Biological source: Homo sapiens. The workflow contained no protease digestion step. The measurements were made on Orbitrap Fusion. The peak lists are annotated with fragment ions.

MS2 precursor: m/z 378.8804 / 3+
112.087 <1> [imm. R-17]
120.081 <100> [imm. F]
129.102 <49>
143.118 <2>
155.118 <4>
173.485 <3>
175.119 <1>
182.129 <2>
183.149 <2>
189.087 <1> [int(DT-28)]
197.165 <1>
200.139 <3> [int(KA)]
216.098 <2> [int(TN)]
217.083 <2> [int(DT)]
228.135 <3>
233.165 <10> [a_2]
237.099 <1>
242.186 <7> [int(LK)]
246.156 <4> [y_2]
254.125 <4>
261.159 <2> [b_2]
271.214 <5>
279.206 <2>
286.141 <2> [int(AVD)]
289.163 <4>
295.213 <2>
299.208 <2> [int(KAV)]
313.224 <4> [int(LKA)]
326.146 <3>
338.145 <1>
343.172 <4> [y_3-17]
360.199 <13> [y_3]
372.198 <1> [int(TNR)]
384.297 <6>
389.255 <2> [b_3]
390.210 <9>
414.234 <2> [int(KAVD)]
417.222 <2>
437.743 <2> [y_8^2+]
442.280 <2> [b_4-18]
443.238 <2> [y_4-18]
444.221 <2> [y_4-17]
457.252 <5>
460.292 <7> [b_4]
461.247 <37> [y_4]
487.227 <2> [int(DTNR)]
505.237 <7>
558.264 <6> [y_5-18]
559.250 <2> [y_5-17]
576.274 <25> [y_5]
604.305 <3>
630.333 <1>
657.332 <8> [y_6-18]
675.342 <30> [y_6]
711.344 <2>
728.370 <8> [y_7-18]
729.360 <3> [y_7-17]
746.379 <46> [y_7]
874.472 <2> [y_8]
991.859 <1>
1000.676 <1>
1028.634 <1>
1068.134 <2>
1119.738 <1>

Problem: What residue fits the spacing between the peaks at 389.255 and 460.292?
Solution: That is a gap of 71.037, so it matches alanine (A) (residue mass 71.037).

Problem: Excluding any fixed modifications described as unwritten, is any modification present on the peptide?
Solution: Negative.

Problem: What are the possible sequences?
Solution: FLKAVDTNRA
Confidence: firm
Next best: none

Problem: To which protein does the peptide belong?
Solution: Plexin domain-containing protein 2 (PLXDC2, Q6UX71), residues 71 to 80.

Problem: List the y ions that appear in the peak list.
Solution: y2, y3, y4, y5, y6, y7 and y8.